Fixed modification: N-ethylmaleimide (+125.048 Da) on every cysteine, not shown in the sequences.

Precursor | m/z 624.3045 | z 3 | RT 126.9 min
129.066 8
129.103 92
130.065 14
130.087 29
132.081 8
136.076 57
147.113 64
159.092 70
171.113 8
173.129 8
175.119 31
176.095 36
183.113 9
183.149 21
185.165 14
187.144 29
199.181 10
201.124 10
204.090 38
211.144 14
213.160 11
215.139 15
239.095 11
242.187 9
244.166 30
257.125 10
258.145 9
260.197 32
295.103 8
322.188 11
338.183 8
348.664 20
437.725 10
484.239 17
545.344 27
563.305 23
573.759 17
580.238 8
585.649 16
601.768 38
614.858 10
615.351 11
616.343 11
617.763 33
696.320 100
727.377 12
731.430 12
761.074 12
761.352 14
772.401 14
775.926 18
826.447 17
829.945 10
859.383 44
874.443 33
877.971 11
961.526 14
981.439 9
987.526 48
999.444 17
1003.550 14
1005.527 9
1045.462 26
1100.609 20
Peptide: TLQQAGQVWYPDSSYK (90%)
Mods: none
Molecular formula: C85H123N21O27
Mass error: +1.0 ppm
Intensity explained: 42%
Bond coverage: 7 of 15
Peaks accounted for:
147.113  y1+
484.239  y4+
696.320  y6+
348.664  y6++
859.383  y7+
1045.462  y8+
215.139  b2+
727.377  b7+
826.447  b8+
129.103  y1-H2O+
130.087  y1-NH3+
187.144  a2+
257.125  QAG internal
136.076  Y immonium
159.092  W immonium

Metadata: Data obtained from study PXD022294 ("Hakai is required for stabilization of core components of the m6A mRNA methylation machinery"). Origin (species): Drosophila melanogaster. Sample details: strain: S2R+; material: cells; genotype: control knockdown (lacZ dsRNA). The proteins had been digested by trypsin. Fragmentation by HCD; spectra measured on Q Exactive Plus.